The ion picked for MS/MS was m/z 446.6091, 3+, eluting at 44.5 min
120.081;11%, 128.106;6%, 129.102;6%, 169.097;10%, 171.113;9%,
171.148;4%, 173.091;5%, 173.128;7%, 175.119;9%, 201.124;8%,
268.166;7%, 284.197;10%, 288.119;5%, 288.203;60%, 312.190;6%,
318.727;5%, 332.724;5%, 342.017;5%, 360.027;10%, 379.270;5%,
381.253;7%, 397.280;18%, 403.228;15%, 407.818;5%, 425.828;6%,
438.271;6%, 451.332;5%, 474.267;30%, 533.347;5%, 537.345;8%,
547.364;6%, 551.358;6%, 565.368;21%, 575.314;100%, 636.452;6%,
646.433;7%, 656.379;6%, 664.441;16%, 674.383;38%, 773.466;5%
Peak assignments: 128.106 = a1, 169.097 = int(PA), 171.113 = int(AV), 173.091 = int(TA), 173.128 = int(VT-CO), 175.119 = y1, 201.124 = int(VT), 268.166 = int(PAV), 284.197 = b2, 288.119 = int(TAD), 288.203 = y2, 332.724 = b6²⁺, 379.270 = b3-H2O, 381.253 = int(LPAV), 397.280 = b3, 403.228 = y3, 474.267 = y4, 547.364 = b5-H2O, 565.368 = b5, 575.314 = y5, 646.433 = b6-H2O, 656.379 = y6-H2O, 664.441 = b6, 674.383 = y6
Possible identities:
1. [Acetyl]-LKLPAVVTADLR | 0.99
Mass error: -1.8 ppm; Backbone bonds with an ion: 9 of 11; Order taken from the database: L1-K2, P4-A5

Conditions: The sample was sourced from Homo sapiens. Protein digestion was performed with trypsin. Fragmented by HCD.